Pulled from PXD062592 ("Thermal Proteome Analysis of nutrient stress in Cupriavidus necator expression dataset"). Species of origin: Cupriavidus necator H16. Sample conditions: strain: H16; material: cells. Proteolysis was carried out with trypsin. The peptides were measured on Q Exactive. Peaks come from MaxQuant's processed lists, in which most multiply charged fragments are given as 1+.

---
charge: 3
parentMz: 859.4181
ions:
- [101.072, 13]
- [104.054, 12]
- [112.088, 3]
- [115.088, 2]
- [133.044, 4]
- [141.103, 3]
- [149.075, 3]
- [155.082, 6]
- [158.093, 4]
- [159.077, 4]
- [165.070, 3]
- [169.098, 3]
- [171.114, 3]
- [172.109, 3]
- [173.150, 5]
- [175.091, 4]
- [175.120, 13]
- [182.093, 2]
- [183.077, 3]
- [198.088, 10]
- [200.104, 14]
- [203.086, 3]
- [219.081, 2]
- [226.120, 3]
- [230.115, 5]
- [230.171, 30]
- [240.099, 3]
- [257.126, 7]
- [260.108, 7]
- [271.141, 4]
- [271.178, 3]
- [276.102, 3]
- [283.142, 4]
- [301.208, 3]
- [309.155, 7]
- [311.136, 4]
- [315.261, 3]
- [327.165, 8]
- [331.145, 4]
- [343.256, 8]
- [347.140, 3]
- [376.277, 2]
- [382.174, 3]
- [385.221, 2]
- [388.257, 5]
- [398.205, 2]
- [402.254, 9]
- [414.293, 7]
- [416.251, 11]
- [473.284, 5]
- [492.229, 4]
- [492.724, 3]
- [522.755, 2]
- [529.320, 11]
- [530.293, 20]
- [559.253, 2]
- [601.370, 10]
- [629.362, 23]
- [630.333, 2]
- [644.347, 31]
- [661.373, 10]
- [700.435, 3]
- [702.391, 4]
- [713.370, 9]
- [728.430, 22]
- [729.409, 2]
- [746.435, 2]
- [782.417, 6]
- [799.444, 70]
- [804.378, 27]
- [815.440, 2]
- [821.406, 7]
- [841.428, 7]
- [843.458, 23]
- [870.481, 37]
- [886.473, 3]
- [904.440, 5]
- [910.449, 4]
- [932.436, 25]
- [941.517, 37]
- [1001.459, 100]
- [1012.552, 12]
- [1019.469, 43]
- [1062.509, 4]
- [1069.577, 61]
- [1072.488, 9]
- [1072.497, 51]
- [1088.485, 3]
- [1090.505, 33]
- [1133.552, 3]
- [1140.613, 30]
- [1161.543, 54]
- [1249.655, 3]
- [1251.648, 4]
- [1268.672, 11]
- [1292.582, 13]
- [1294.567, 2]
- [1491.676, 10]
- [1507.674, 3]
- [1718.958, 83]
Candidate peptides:
1. [TMT6plex]-LADDC[Carbamidomethyl]QSAAM[Oxidation]QAGAAAPTQAGGLR, 0.99
Modifications: a TMT 6/10/11-plex tag on the N-terminus, carbamidomethylation on C5 and oxidation on M10 | Formula: C101[13C]4H175N32[15N]O38S2 | Calculated mass: 2575.2322 Da | Error: +0.1 ppm | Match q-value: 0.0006 | Source protein: Hypothetical membrane associated protein (H16_A2637, Q0K8F2) | Position in protein: 132-155 | Organism: Cupriavidus necator | Order not shown by the fragments: T18-Q19, A20-L23
Fragment ions: imm(Q) 101.072, imm(M) 104.054, imm(R-NH3) 112.088, imm(C(cam)) 133.044, int. AP-CO 141.103, y1-NH3 158.093, int. SA 159.077, int. AP 169.098, int. GL 171.114, int. QA-CO 172.109, y1 175.120, int. QA 200.104, int. AM[Oxidation] 219.081, int. TQ 230.115, whole tag 230.171, int. QAG 257.126, int. AGAA 271.141, y2-NH3 271.178, int. M[Oxidation]Q 276.102, int. PTQ-H2O 309.155, a1 315.261, int. PTQ 327.165, b1 343.256, int. AM[Oxidation]Q 347.140, y4-NH3 385.221, int. APTQ 398.205, b2 414.293, y5 473.284, b3 529.320, b4 644.347, y7 702.391, y8-NH3 782.417, y8 799.444, b5 804.378, y9 870.481, a6 904.440, b6 932.436, y10 941.517, b7-H2O 1001.459, y11 1012.552, b7 1019.469, a8 1062.509, y12 1069.577, b8-H2O 1072.497, b8 1090.505, a9 1133.552, y13 1140.613, b9 1161.543, y14-NH3 1251.648, y14 1268.672, b12 1507.674